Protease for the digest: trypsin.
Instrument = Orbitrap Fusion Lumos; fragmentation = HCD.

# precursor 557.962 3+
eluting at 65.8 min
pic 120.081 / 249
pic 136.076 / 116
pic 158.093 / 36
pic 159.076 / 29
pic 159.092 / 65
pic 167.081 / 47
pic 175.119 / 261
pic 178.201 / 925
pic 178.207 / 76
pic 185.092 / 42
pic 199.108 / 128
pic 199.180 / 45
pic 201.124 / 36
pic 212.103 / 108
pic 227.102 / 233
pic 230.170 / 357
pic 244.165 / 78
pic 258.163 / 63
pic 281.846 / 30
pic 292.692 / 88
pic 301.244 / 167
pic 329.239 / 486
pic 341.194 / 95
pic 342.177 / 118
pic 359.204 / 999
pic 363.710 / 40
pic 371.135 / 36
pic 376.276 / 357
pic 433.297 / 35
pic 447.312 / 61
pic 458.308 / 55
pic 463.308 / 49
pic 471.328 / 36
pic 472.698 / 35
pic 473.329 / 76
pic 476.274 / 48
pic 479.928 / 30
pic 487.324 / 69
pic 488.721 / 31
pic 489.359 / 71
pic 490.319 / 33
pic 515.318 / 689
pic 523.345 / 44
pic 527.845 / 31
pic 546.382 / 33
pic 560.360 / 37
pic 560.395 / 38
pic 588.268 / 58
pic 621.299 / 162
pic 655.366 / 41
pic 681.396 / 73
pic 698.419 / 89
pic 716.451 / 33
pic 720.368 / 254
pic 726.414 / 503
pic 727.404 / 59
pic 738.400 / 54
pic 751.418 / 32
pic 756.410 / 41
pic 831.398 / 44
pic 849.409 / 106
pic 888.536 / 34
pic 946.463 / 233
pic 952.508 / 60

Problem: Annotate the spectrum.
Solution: y1 = 175.119, y3 = 359.204, y5 = 621.299, y6 = 720.368, y7 = 849.409, y8 = 946.463, b1 = 329.239, b2 = 515.318, b4 = 726.414, b6 = 952.508, y1-NH3 = 158.093, y3-H2O = 341.194, y3-NH3 = 342.177, y7-H2O = 831.398, a1 = 301.244, a2 = 487.324, a4 = 698.419, int(PS-H2O) = 167.081, int(PS) = 185.092, int(PE-CO) = 199.108, int(PN) = 212.103, int(PE) = 227.102, int(PEVFD) = 588.268, immonium F = 120.081, immonium W = 159.092, whole tag = 230.170

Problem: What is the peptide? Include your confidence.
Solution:
#1 (tmt)-VWPNPEVFDPSR [99%]